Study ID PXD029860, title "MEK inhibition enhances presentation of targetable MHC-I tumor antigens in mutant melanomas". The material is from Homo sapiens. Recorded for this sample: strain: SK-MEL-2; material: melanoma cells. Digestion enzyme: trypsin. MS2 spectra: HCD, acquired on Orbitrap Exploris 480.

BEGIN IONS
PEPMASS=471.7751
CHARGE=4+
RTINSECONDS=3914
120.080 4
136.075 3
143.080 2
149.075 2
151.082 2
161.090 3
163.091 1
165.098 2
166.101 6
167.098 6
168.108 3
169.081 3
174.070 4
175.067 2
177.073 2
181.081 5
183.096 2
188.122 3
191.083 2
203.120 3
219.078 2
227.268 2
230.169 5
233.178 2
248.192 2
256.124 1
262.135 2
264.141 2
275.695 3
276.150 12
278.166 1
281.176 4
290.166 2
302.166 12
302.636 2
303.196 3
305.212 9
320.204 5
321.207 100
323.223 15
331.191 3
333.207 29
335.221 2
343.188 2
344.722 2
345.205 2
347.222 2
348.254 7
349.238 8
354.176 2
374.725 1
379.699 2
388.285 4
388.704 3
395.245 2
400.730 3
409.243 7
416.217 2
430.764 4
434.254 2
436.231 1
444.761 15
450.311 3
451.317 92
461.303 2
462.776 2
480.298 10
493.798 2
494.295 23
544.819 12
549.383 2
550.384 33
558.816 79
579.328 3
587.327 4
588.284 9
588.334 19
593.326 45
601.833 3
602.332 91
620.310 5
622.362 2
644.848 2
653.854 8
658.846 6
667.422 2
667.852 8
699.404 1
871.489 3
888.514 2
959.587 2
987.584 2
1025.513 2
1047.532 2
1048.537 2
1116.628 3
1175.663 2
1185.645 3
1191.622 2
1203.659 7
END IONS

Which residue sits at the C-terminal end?
K (lysine).

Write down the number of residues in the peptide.
It has 11 residues.

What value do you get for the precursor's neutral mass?
It is 1883.071 Da, since (m/z − 1.00728) × 4 gives that value.

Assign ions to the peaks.
451.317 y1 +K(tmtpro); 550.384 y2 +V; 275.695 y2^2; 344.722 b3^2 +(tmtpro)-RVQ; 409.243 b4^2 +E; 888.514 b5 +A; 444.761 b5^2; 987.584 b6 +V; 494.295 b6^2; 1116.628 b7 +E; 558.816 b7^2; 1203.659 b8 +S; 602.332 b8^2; 667.852 b9^2 +M; 653.854 y9-H2O^2; 400.730 b4-NH3^2; 871.489 b5-NH3; 1185.645 b8-H2O; 593.326 b8-H2O^2; 658.846 b9-H2O^2; 959.587 a6; 1175.663 a8; 191.083 internal-SM-CO; 219.078 internal-SM; 305.212 cleaved tag

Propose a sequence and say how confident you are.
(tmtpro)-RVQEAVESMVK(tmtpro) (99%)

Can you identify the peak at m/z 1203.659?
The signal at m/z 1203.659 is annotated b8: the first 8 residues (RVQEAVES), charge 1+.

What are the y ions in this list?
y1 and y2.